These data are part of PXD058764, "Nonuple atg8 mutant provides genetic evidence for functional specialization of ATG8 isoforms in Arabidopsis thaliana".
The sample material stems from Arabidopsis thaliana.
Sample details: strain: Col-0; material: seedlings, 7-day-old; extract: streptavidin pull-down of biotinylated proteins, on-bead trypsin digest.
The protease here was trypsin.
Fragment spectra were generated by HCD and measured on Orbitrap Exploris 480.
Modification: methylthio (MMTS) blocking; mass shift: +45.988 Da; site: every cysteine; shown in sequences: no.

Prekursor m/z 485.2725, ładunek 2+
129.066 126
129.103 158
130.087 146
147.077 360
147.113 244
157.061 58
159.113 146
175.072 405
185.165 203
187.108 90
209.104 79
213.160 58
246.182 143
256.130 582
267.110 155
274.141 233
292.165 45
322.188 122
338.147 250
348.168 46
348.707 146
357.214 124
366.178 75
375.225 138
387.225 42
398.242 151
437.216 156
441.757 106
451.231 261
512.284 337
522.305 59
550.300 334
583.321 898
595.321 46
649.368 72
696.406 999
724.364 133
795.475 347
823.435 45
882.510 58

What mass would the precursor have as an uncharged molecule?
968.530 Da, from (m/z − 1.00728) × 2.

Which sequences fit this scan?
  SSVIAHEVK	0.99

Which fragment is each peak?
* 129.103 = y1-H2O
* 130.087 = y1-NH3
* 147.077 = a2
* 147.113 = y1
* 157.061 = b2-H2O
* 159.113 = int(SV-CO)
* 175.072 = b2
* 185.165 = int(VI-CO)
* 187.108 = int(SV)
* 209.104 = int(AH)
* 213.160 = int(VI)
* 246.182 = y2
* 256.130 = b3-H2O
* 267.110 = int(HE)
* 274.141 = b3
* 292.165 = y5++
* 322.188 = int(IAH)
* 338.147 = int(AHE)
* 348.168 = int(HEV-H2O)
* 348.707 = y6++
* 357.214 = y3-H2O
* 366.178 = int(HEV)
* 375.225 = y3
* 387.225 = b4
* 398.242 = y7++
* 437.216 = int(AHEV)
* 441.757 = y8++
* 451.231 = int(IAHE)
* 512.284 = y4
* 583.321 = y5
* 595.321 = b6
* 696.406 = y6
* 724.364 = b7
* 795.475 = y7
* 823.435 = b8
* 882.510 = y8

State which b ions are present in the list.
b2, b3, b4, b6, b7 and b8.

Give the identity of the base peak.
Ion: y6. m/z: 696.406. Corresponds to the last 6 residues (IAHEVK), charge 1+.

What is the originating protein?
Acetyl-CoA carboxylase 1 (ACC1, Q38970), residues 1681 to 1689 (other genes whose proteins hold it: 8).

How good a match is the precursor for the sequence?
Calculated m/z: 485.2718; error: +1.4 ppm.